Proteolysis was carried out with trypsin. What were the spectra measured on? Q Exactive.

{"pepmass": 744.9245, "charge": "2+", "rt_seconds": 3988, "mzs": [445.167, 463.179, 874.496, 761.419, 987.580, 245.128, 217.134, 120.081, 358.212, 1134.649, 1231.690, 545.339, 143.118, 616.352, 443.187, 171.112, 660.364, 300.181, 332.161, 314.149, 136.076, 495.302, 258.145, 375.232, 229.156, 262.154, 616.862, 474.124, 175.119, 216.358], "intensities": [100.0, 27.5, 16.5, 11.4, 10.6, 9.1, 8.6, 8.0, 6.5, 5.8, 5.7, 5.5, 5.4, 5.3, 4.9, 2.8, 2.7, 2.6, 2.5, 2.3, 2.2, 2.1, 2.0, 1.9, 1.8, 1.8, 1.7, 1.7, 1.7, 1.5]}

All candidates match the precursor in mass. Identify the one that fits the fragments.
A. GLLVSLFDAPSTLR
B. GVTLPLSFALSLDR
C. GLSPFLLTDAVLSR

C, GLSPFLLTDAVLSR.

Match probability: 99%
Peaks accounted for: 874.50 -> y8, 761.42 -> y7, 987.58 -> y9, 245.13 -> y2-NH3, 120.08 -> imm. F, 358.21 -> y3-NH3, 1134.65 -> y10, 1231.69 -> y11, 545.34 -> y5, 143.12 -> a2, 616.35 -> y11^2, 171.11 -> b2, 660.36 -> y6, 332.16 -> SPF internal, 314.15 -> SPF-H2O internal, 258.15 -> b3, 375.23 -> y3, 262.15 -> y2, 175.12 -> y1